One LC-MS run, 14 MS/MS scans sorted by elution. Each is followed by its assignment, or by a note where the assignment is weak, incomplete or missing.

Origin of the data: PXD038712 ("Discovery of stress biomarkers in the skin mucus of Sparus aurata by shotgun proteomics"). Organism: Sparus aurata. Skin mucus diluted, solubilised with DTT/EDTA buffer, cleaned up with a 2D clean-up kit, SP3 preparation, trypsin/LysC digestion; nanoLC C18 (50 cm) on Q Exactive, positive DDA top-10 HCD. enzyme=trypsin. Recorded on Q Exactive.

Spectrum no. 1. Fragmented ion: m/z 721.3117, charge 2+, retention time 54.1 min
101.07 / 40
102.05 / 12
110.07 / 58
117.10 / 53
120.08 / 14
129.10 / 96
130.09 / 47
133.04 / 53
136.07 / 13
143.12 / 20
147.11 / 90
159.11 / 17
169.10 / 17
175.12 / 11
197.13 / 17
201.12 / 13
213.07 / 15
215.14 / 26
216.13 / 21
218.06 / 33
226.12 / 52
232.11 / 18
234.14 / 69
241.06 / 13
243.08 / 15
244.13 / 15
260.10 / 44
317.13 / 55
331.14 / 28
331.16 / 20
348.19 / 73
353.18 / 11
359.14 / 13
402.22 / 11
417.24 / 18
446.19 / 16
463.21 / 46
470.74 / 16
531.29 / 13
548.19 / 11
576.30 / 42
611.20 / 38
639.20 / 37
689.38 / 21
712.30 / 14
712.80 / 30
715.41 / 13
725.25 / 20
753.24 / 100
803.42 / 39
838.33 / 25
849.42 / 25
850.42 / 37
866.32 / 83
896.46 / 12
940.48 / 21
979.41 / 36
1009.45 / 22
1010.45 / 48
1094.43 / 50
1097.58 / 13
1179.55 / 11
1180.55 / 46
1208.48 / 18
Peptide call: C(pyrocam)PTC(cam)HNILDNSK
Match confidence: 0.75
Alternatives: something else - 0.25
Neutral mass: 1440.609 Da
Peak assignments:
b6+ 753.24
y1-H2O+ 129.10
y1+ 147.11
b7+ 866.32
y3+ 348.19
y2+ 234.14
imm(H) 110.07
imm(C(cam)) 133.04
b9+ 1094.43
y1-NH3+ 130.09
y4+ 463.21
y5+ 576.30
y7+ 803.42
a5+ 611.20
b5+ 639.20
b8+ 979.41
parent-NH3++ 712.80
a7+ 838.33
y8+ 940.48
y6+ 689.38
y2-H2O+ 216.13
a6+ 725.25
y3-NH3+ 331.16
b10+ 1208.48
y8++ 470.74
y4-NH3+ 446.19
a2+ 213.07
parent-H2O++ 712.30
internal PTC(cam) 359.14
b2+ 241.06
y7++ 402.22

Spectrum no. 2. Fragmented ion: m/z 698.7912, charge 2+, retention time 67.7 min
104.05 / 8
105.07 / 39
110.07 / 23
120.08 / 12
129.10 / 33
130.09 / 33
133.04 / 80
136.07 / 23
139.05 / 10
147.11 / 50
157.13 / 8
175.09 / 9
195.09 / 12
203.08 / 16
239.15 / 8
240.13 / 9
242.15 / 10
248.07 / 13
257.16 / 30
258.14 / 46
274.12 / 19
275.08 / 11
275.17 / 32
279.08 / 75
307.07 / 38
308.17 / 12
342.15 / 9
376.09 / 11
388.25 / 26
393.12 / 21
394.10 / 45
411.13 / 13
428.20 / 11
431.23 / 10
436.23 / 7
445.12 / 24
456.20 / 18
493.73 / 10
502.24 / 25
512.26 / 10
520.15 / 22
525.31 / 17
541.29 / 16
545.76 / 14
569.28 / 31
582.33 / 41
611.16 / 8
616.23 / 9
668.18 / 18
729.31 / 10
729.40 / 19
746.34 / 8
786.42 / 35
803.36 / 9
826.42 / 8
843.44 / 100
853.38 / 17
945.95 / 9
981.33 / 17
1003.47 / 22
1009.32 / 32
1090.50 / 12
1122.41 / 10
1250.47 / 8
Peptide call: C(pyrocam)YSC(cam)GGFGHIQK
Match confidence: 0.75
Alternatives: something else - 0.25
Neutral mass: 1395.568 Da
Peak assignments:
y8+ 843.44
imm(C(cam)) 133.04
a2+ 279.08
y1+ 147.11
y2-NH3+ 258.14
b3+ 394.10
y5+ 582.33
b2+ 307.07
y7+ 786.42
y1-NH3+ 130.09
y1-H2O+ 129.10
y2+ 275.17
b9+ 1009.32
y2-H2O+ 257.16
y3+ 388.25
y9++ 502.24
imm(Y) 136.07
imm(H) 110.07
y9+ 1003.47
internal YSC(cam)-H2O 393.12
y6+ 729.40
b6+ 668.18
y4+ 525.31
a9+ 981.33
y10++ 545.76
internal YSC(cam) 411.13
internal SC(cam) 248.07
internal GHI 308.17
internal GH 195.09
imm(F) 120.08
y10+ 1090.50
internal C(cam)GG 275.08
b3-H2O+ 376.09
internal IQ 242.15
y9-NH3++ 493.73
b10+ 1122.41
internal FGH 342.15
b5+ 611.16
b11+ 1250.47
y8-NH3+ 826.42
internal GHIQ 436.23

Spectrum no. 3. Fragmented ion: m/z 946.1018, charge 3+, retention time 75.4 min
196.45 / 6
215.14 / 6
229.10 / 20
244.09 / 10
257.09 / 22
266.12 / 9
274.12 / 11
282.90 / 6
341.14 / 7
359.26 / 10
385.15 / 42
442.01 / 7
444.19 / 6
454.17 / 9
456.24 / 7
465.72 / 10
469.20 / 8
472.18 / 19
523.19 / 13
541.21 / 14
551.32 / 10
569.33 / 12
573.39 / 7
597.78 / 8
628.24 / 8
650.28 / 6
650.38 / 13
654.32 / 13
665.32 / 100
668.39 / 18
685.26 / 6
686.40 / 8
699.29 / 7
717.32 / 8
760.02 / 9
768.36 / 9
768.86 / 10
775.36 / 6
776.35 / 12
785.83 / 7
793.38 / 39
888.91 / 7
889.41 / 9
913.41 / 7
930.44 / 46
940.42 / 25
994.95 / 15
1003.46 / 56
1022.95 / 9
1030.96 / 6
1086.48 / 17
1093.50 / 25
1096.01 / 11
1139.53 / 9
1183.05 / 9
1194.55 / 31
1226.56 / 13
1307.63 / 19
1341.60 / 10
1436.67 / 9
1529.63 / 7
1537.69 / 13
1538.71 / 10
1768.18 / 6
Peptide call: C(pyrocam)LQSSSGKPDQQTELTYHQPYTER
Match confidence: 0.75
Alternatives: something else - 0.25
Neutral mass: 2835.284 Da
Peak assignments:
y5+ 665.32
y16++ 1003.46
y7+ 930.44
b3+ 385.15
y6+ 793.38
y9+ 1194.55
y8+ 1093.50
parent-NH3+++ 940.42
b2+ 257.09
a2+ 229.10
y10+ 1307.63
b4+ 472.18
b19++ 1086.48
y16-NH3++ 994.95
b5-H2O+ 541.21
y21++ 1226.56
y10++ 654.32
y6-NH3+ 776.35
y18++ 1096.01
y7++ 465.72
internal DQ 244.09
y20++ 1183.05
b4-H2O+ 454.17
y14-NH3++ 13C 889.41
y19++ 1139.53
y11+ 1436.67
internal HQ 266.12
b6-H2O+ 628.24
y9++ 597.78
internal PDQQ 469.20
internal PDQQTE 699.29
y7-NH3+ 913.41
internal PDQ 341.14
b14+ 1529.63
y14-NH3++ 888.91
b7-H2O+ 685.26
b12++ 650.28
internal LT 215.14
y6-H2O+ 775.36
a4+ 444.19

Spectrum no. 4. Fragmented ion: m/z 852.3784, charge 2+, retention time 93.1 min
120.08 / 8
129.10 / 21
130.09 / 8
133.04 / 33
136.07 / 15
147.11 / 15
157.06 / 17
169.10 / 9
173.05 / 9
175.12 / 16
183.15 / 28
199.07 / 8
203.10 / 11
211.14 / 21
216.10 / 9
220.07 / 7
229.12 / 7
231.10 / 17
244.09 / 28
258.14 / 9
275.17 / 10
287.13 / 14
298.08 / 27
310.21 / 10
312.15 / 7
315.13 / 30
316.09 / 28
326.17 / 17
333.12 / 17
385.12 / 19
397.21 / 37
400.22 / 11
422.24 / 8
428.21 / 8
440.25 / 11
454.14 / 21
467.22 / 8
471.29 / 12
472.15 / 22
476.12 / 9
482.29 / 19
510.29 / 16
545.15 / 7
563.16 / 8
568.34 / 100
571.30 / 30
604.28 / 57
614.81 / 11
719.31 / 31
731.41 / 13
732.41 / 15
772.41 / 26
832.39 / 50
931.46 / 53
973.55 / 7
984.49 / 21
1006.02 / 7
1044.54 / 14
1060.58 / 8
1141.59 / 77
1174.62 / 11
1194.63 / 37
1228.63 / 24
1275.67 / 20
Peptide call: C(pyrocam)TAC(cam)SPIVLDHYER
Match confidence: 0.70
Alternatives: something else - 0.30
Neutral mass: 1702.742 Da
Peak assignments:
y9+ 1141.59
y4+ 604.28
y7+ 931.46
y6+ 832.39
imm(C(cam)) 133.04
y5+ 719.31
y9++ 571.30
b3+ 316.09
b3-H2O+ 298.08
y10+ 1228.63
internal TAC(cam) 333.12
y1+ 175.12
imm(Y) 136.07
y8+ 1044.54
y2-NH3+ 287.13
y10++ 614.81
internal PIV 310.21
b4+ 476.12
y3+ 467.22
b5+ 563.16
b5-H2O+ 545.15

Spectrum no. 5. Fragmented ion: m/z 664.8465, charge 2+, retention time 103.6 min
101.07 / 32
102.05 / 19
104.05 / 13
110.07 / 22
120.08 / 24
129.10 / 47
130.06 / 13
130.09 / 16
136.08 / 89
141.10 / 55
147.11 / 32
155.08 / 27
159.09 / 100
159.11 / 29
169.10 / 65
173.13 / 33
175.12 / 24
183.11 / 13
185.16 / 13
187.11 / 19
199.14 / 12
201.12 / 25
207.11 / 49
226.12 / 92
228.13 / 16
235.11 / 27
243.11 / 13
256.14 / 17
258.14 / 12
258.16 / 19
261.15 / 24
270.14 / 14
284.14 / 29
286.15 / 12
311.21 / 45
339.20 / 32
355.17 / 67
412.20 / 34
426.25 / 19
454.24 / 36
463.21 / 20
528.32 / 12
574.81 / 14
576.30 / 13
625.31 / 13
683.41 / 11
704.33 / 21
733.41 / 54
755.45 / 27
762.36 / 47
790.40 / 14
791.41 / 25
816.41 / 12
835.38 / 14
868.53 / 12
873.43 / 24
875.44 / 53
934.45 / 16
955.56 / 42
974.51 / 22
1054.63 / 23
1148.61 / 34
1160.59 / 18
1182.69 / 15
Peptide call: PAWVIGELSDNK
Match confidence: 0.99
Modifications: none
Theoretical neutral mass: 1327.6772 Da
Protein's organism: Sparus aurata
Neutral mass: 1327.678 Da
Order not fixed by the main ion series: P1-A2, G6-E7, S9-D10
Peak assignments:
imm(W) 159.09
b3+ 355.17
b2+ 169.10
a2+ 141.10
y8+ 875.44
y7+ 762.36
y1-H2O+ 129.10
b4+ 454.24
y1+ 147.11
y2+ 261.15
y9+ 974.51
y4+ 463.21
a4+ 426.25
imm(E) 102.05
y10+ 1160.59
y1-NH3+ 130.09
y5+ 576.30

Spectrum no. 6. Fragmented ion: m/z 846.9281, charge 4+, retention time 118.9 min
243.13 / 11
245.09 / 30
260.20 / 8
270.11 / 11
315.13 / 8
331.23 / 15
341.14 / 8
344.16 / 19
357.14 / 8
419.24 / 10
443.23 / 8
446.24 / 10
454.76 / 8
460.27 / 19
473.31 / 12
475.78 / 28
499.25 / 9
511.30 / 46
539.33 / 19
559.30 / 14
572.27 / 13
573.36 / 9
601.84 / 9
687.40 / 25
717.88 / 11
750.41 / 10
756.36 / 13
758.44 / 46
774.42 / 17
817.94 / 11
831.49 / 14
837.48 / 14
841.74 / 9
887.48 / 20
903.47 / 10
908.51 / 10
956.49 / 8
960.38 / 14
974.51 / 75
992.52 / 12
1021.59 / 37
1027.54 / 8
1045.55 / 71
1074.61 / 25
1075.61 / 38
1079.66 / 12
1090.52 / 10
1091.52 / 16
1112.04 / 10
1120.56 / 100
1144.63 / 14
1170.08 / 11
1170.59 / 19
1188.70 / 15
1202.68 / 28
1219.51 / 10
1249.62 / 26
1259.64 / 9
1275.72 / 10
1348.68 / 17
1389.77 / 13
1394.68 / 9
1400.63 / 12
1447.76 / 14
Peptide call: KRPMPLNIAPSGDGLSTSTN(deam)SDVASEANLEALK
Match confidence: 0.55
Alternatives: KRPMPLNIAPSGDGLSTSTNSDVASEANLEALK picked at isotope +1 - 0.35
The extra dalton could be deamidation or an isotope peak.
Protein's organism: Sparus aurata
Neutral mass: 3383.683 Da
Peak assignments (first sequence):
y9+ 974.51
y10+ 1045.55
y7+ 758.44
b9++ 511.30
b9+ 1021.59
b8++ 475.78
b25++ 1249.62
y6+ 687.40
y8+ 887.48
y4+ 460.27
b15++ 774.42
y3+ 331.23
y11+ 1144.63
b7+ 837.48
b14++ 717.88
internal LE 243.13
b16++ 817.94
b22-H2O++ 1112.04
y22++ 1090.52
b7++ 419.24
y5+ 573.36
y12+ 1259.64
internal PSGD 357.14
internal EAN 315.13
y9-H2O+ 956.49
y10-H2O+ 1027.54
y2+ 260.20

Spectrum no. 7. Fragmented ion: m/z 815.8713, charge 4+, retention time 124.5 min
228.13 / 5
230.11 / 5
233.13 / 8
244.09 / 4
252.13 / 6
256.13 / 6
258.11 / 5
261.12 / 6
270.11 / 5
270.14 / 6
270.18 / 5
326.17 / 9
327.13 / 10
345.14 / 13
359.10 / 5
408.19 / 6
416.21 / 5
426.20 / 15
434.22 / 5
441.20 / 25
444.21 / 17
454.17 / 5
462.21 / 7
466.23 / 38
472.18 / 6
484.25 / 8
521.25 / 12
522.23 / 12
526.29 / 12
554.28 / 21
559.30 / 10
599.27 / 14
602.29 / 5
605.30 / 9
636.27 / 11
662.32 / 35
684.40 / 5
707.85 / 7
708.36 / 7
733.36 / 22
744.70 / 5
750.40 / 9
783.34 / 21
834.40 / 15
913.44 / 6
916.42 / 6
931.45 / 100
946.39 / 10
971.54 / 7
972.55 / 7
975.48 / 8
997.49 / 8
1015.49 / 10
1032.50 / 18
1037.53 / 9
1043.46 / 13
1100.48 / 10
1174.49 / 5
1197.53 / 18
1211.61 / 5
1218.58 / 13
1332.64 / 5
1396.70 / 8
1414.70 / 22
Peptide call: QC(cam)SIITSVTFQSC(cam)HAQVDPGPYFDSC(cam)VR picked at isotope +1
Match confidence: 0.85
Alternatives: something else - 0.15
Modifications: carbamidomethylation on C2, carbamidomethylation on C13 and carbamidomethylation on C26
Theoretical neutral mass: 3258.4533 Da
Neutral mass: 3259.456 Da (M+1 peak)
Order not fixed by the main ion series: Q1-I5, T6-D18, P21-Y22, S25-R28
Peak assignments:
y6+ 783.34
y10+ 1197.53
y10++ 599.27
y8+ 1043.46
y4+ 521.25
y8++ 522.23
y5+ 636.27
y9+ 1100.48
b4-NH3+ 472.18
b3-NH3+ 359.10
b5+ 602.29

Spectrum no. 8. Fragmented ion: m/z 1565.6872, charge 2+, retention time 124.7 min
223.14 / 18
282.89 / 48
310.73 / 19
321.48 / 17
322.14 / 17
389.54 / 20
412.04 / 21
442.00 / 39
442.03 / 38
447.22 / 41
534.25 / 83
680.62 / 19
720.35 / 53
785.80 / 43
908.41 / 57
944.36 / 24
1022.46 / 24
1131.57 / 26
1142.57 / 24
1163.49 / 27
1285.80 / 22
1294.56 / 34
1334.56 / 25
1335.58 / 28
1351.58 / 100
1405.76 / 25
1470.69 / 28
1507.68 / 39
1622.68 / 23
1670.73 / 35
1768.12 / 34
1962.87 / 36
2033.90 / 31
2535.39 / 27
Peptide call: VSYASDGLDGMAGSFYGVGGTNNGMSVSGNEK picked at isotope +2
Match confidence: 0.90
Modifications: none
Theoretical neutral mass: 3127.3499 Da
Protein's organism: Sparus aurata
Neutral mass: 3129.360 Da (M+2 peak)
Order not fixed by the main ion series: V1-D9, G10-F15, G17-V18, G20-N22, N23-M25, S26-V27, G29-K32
Peak assignments:
y14+ 1351.58
y5+ 534.25
b9+ 908.41
y7+ 720.35
y4+ 447.22
y16+ 1507.68
y17+ 1670.73
y13+ 1294.56
y14-NH3+ 1334.56
y10+ 1022.46
internal SYA 322.14

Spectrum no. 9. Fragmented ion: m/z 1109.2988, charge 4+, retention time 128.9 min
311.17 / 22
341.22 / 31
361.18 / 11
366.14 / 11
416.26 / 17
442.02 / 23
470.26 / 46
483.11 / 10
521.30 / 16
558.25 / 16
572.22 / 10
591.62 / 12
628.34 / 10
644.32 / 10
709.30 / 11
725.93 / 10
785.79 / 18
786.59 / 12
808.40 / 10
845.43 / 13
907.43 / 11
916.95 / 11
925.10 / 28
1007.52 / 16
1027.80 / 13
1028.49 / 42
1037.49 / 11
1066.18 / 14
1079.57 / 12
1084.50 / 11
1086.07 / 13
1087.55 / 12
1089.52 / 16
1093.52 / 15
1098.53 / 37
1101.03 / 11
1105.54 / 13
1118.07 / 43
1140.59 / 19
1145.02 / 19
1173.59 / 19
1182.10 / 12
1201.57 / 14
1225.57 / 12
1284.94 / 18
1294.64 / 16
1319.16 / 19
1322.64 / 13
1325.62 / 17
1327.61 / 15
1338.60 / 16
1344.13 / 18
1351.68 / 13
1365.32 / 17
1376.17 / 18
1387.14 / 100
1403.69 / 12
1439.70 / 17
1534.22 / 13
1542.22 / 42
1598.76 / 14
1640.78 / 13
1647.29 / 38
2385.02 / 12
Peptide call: NLLEIGGTENVPLPNVPSTSLPSRPAKKEEDEDDMEDLQR picked at isotope +1
Match confidence: 0.55
Alternatives: something else - 0.45
Neutral mass: 4433.166 Da (M+1 peak)
Peak assignments:
y24++ 1387.14
b4+ 470.26
y27++ 1542.22
y27+++ 1028.49
y29++ 1647.29
y29+++ 1098.53
b3+ 341.22
y24+++ 925.10
internal NVP 311.17
b11+ 1140.59
y3+ 416.26
internal PLPNV 521.30
y23++ 1338.60
y28++ 1598.76
y28+++ 1066.18

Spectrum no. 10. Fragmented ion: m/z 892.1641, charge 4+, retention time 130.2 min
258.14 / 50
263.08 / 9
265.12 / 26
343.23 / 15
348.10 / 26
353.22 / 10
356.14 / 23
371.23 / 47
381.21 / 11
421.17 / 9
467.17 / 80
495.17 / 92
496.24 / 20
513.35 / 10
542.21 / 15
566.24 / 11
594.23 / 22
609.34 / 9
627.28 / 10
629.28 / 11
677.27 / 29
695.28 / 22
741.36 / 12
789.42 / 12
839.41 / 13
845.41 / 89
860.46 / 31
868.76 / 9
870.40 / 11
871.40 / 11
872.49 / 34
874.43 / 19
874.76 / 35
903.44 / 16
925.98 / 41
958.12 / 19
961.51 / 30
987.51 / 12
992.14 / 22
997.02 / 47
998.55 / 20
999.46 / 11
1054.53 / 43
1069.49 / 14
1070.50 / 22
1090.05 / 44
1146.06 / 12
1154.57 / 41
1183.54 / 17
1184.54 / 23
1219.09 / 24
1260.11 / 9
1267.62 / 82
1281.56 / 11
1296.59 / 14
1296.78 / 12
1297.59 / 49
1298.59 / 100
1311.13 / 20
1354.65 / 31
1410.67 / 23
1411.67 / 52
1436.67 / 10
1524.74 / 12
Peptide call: C(pyrocam)FGFVTYSSPEEADAAMAARPHTVDGNAVEVKR
Match confidence: 0.70
Alternatives: something else - 0.30
Neutral mass: 3564.627 Da
Peak assignments:
b4+ 495.17
y24+++ 845.41
y24++ 1267.62
a4+ 467.17
y19++ 997.02
y21++ 1090.05
y20++ 1054.53
y22++ 1154.57
y17++ 925.98
y25+++ 13C 874.76
y8+ 872.49
y16++ 860.46
y26++ 1354.65
b6-H2O+ 677.27
internal TY 265.12
b3+ 348.10
y23++ 1219.09
internal PEE 356.14
b5+ 594.23
b6+ 695.28
y25++ 1311.13
y25+++ 874.43
y26+++ 903.44
internal PEEAD 542.21
y22-NH3++ 1146.06
y14++ 789.42
y9+ 987.51
b24-NH3++ 1281.56
a5+ 566.24
a2+ 263.08

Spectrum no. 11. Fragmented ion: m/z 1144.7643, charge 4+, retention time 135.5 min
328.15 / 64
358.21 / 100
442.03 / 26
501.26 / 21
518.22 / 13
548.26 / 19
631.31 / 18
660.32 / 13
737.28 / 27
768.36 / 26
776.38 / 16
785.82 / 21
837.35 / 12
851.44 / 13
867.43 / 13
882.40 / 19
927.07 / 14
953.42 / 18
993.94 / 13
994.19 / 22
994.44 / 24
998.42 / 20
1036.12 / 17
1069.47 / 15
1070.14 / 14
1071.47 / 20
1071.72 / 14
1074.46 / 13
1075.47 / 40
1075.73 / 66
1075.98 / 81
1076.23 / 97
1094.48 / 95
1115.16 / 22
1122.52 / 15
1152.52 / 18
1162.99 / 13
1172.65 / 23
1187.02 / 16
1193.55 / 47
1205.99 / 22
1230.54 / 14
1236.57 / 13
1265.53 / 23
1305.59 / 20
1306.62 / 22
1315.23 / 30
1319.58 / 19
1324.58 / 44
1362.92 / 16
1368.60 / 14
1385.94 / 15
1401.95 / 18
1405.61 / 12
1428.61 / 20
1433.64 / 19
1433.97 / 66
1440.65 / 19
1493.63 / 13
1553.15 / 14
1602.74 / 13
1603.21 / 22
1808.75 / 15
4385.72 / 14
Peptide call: no peptide assigned
Neutral mass: 4575.028 Da

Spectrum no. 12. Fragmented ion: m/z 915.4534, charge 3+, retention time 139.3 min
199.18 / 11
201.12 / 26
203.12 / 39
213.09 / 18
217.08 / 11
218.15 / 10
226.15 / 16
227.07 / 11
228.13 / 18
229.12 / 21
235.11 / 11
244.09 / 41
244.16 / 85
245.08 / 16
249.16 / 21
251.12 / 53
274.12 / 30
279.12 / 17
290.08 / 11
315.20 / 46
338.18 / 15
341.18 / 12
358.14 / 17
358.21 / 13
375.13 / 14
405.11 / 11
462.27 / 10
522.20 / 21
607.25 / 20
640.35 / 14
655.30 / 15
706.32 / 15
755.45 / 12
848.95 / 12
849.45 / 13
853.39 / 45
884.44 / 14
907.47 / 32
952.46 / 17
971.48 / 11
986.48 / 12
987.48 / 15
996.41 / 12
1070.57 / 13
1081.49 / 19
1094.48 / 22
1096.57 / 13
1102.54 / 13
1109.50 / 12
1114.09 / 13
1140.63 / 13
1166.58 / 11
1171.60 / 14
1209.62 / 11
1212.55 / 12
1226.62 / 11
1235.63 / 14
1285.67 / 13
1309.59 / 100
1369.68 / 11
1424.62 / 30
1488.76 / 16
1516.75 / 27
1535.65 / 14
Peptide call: IC(cam)EDSSELLDSDALNRPLN(deam)IMIPK
Match confidence: 0.35
Alternatives: IC(cam)EDSSELLDSDALN(deam)RPLNIMIPK - 0.35; something else - 0.30
Same sequence; the site is what is uncertain.
Neutral mass: 2743.338 Da
Peak assignments (first sequence):
y2+ 244.16
b2+ 274.12
y2-H2O+ 226.15
y21++ 1171.60
y15++ 849.45
y19++ 1070.57
y20++ 1114.09

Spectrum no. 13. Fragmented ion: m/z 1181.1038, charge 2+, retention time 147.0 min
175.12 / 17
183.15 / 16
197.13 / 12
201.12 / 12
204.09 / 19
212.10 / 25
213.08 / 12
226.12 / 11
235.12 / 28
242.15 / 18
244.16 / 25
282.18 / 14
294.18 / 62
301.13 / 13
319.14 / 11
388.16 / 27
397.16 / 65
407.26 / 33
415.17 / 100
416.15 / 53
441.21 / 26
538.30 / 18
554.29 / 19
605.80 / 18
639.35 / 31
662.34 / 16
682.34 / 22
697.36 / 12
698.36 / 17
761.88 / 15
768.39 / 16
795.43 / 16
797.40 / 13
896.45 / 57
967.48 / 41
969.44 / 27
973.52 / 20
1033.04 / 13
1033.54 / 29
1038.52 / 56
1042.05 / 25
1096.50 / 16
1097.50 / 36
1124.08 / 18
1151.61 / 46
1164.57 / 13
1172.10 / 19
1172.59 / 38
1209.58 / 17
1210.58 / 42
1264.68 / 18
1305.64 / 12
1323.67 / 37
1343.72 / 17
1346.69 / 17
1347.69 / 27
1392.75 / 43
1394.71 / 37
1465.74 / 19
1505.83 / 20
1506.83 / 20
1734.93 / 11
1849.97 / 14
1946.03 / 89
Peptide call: N(deam)YHPNTQIQILAAGAETMLFK
Match confidence: 0.85
Alternatives: NYHPN(deam)TQIQILAAGAETMLFK - 0.05
Same sequence; the site is what is uncertain.
Modifications: deamidation on N1
Theoretical neutral mass: 2360.1835 Da
Protein's organism: Sparus aurata
Neutral mass: 2360.193 Da
Order not fixed by the main ion series: N1-Y2, P4-N5, T6-Q7, F20-K21
Peak assignments (first sequence):
y18+ 1946.03
y2+ 294.18
y8+ 896.45
y10+ 1038.52
b3+ 416.15
y11+ 1151.61
y13+ 1392.75
b10+ 1210.58
y9+ 967.48
parent-NH3++ 1172.59
b12+ 1394.71
b11+ 1323.67
b9+ 1097.50
y3+ 407.26
y5+ 639.35
y19-NH3++ 1033.54
internal HP 235.12
a3+ 388.16
b8+ 969.44
internal PNTQ 441.21
y19++ 1042.05
internal PN 212.10
internal PNTQIQ 682.34
y14+ 13C 1506.83
y14+ 1505.83
y18++ 973.52
parent-H2O++ 1172.10
b13+ 1465.74
internal PNTQI 554.29
y4+ 538.30
internal QI 242.15
b10++ 605.80
y12+ 1264.68
y6+ 768.39
b11++ 662.34
b14++ 761.88
internal YH 301.13
b15++ 797.40
y19-H2O++ 1033.04
b11-H2O+ 1305.64
y16+ 1734.93

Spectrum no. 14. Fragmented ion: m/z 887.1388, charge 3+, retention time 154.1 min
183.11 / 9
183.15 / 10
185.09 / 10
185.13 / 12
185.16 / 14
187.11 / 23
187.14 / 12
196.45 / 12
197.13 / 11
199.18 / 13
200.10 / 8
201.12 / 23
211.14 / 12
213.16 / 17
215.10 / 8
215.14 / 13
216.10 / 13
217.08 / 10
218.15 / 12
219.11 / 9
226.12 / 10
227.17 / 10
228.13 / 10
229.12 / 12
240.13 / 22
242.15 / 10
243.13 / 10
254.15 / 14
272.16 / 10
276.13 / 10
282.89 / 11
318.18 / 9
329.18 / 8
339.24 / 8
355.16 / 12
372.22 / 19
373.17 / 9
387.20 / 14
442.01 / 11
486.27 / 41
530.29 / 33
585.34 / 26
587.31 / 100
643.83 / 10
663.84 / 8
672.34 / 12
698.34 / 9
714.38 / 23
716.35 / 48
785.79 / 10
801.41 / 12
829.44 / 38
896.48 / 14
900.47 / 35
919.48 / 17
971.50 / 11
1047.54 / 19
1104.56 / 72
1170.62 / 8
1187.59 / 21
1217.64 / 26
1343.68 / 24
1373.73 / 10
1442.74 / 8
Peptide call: PAAFVVESIGTDVGVLGFAIEGPSQAK
Match confidence: 0.99
Modifications: none
Theoretical neutral mass: 2658.3905 Da
Protein's organism: Sparus aurata
Neutral mass: 2658.395 Da
Order not fixed by the main ion series: P1-A3, I9-G10, T11-D12, P23-Q25, A26-K27
Peak assignments:
y6+ 587.31
y11+ 1104.56
y7+ 716.35
b5+ 486.27
y8+ 829.44
y9+ 900.47
y5+ 530.29
y12+ 1217.64
b6+ 585.34
b14+ 1343.68
y2-NH3+ 201.12
b7+ 714.38
internal DV-CO 187.11
b3+ 240.13
b12+ 1187.59
y10+ 1047.54
internal VL 213.16
b9-H2O+ 896.48
internal IGT-H2O 254.15
b4+ 387.20
internal VL-CO 185.16
internal IE-CO 215.14
internal SQ 216.10
y2+ 218.15
b8+ 801.41
internal AI 185.13
internal VE 229.12
b10+ 971.50
internal PS 185.09
internal IE 243.13
internal IGT 272.16
y14+ 1373.73
internal GFA 276.13
internal ES 217.08
y7-H2O+ 698.34
internal AFV 318.18
internal GTDV 373.17
internal AF 219.11
y3-NH3+ 329.18
internal QA 200.10
b15+ 1442.74
internal DV 215.10